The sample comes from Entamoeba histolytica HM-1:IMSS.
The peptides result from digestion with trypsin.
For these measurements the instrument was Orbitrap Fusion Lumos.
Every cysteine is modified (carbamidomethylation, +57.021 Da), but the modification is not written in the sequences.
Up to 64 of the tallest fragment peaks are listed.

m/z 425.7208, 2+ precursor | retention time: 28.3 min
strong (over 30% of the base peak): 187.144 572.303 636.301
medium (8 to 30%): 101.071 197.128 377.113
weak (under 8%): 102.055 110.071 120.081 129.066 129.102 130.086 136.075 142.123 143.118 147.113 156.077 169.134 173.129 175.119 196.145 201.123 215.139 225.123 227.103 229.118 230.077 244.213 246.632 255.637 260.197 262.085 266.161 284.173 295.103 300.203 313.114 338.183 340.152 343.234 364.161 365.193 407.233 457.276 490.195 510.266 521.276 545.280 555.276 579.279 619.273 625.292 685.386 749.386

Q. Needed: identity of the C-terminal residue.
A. Lysine, symbol K.

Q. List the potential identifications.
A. TIDNM(ox)LK
Match confidence: confident, 99%

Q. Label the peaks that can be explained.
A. y1 (147.113) | y2 (260.197) | y3 (407.233) | y4 (521.276) | y5 (636.301) | y6 (749.386) | b2 (215.139) | y1-18 (129.102) | y1-17 (130.086) | y3-64 (343.234) | y4-64 (457.276) | y5-64 (572.303) | y5-17 (619.273) | y6-64 (685.386) | b2-18 (197.128) | a2 (187.144) | int ID-28 (201.123) | int ID (229.118) | int DN (230.077) | int NM(ox) (262.085) | int DNM(ox) (377.113) | int IDNM(ox) (490.195)